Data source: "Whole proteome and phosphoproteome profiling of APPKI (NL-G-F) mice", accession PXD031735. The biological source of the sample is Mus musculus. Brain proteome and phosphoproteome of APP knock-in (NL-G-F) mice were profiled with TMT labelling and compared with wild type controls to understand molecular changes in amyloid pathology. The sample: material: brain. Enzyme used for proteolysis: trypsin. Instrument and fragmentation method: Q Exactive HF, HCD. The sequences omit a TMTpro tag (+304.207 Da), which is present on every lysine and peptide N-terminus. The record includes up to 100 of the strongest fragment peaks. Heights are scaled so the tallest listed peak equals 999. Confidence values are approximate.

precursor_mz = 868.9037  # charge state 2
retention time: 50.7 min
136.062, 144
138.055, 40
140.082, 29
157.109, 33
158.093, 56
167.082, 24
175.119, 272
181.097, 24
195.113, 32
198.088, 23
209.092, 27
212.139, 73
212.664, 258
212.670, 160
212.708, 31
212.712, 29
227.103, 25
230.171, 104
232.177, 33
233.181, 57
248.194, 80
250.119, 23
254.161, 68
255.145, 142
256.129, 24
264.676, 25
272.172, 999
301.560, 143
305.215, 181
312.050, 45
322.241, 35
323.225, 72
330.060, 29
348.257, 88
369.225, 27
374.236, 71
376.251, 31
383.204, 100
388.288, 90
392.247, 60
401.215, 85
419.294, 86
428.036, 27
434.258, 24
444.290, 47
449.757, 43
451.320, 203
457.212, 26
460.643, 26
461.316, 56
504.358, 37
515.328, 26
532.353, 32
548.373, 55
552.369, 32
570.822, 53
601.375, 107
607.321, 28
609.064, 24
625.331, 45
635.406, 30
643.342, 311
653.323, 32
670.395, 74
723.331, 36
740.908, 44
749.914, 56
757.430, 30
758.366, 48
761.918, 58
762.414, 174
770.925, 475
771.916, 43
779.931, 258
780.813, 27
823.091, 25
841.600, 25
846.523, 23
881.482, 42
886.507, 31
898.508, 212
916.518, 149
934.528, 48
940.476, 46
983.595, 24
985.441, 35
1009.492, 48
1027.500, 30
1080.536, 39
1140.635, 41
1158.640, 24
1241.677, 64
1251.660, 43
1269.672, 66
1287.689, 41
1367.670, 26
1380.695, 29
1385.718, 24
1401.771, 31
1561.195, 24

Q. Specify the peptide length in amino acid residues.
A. Peptide length = 11 residues.

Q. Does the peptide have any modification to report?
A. Modified: yes (phosphorylation on S3 and phosphorylation on S4).

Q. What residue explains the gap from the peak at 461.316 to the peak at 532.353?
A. The gap comes to 71.037. The residue that fits is alanine (A), residue mass 71.037.

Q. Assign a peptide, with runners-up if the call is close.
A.
#1 RAS[Phospho]S[Phospho]LDLEEPR 99%

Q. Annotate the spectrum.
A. y1-H2O at 157.109, y1-NH3 at 158.093, y1 at 175.119, y2-H2O at 254.161, y2-NH3 at 255.145, y2 at 272.172, tag ion at 305.215, y3-H2O at 383.204, y3 at 401.215, b1 at 461.316, a2 at 504.358, b2-NH3 at 515.328, b2 at 532.353, b3-H3PO4 at 601.375, y5-H2O at 625.331, y5 at 643.342, y6 at 758.366, y8-H3PO4 at 940.476

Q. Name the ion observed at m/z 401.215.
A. m/z 401.215 is due to y3, that is, the last 3 residues (EPR), charge 1+.

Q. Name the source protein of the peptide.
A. SH3 domain and tetratricopeptide repeats 1 (Sh3tc1, G3X9F6), residues 479 to 489.

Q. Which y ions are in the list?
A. y1, y2, y3, y5 and y6.

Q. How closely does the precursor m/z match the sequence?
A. The error is +3.5 ppm relative to the theoretical m/z of 868.9007.